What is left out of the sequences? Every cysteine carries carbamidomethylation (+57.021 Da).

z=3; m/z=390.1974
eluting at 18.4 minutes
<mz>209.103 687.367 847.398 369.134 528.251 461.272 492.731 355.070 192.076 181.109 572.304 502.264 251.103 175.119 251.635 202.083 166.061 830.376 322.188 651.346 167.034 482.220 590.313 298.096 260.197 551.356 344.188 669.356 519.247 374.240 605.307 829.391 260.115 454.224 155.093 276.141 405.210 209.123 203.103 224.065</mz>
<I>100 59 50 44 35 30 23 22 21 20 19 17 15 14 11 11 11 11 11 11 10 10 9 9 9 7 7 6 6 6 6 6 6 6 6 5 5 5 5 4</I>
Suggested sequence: IAHCPESNLK - 99%
Modifications: only the fixed ones
Elemental formula: C49H81N15O16S
Calculated mass: 1167.5706 Da
Cleavages seen: 8 of 9
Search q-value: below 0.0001
From protein: 5-methylthioadenosine/S-adenosylhomocysteine deaminase (mtaD, O66851)
Residues: 264-273
Taxon: Aquifex aeolicus
Observed mass: 1167.570 Da
Order taken from the database: L9-K10
Explained peaks:
- internal AH-CO, 181.11
- internal SN, 202.08
- internal AH, 209.10
- y2, 260.20
- internal HC, 298.10
- b3, 322.19
- y6^2, 344.19
- internal AHC, 369.13
- y3, 374.24
- a4, 454.22
- y4, 461.27
- b4, 482.22
- y8^2, 492.73
- y9-H2O^2, 519.25
- y9^2, 528.25
- y5-H2O, 572.30
- y5, 590.31
- y6-H2O, 669.36
- y6, 687.37
- y7-H2O, 829.39
- y7-NH3, 830.38
- y7, 847.40

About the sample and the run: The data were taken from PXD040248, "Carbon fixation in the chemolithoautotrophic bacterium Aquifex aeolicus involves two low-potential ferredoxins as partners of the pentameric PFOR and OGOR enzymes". The sample derives from Aquifex aeolicus. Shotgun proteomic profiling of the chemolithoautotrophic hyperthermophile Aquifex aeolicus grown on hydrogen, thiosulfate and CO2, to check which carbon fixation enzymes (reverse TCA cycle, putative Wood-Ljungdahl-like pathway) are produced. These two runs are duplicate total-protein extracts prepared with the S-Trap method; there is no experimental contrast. Recorded for this sample: strain: VF5; material: cells; medium: SME mineral medium with H2/CO2 and thiosulfate; time: late exponential phase; extract: soluble fraction. Cleavage enzyme: trypsin. Instrument: Q Exactive, HCD.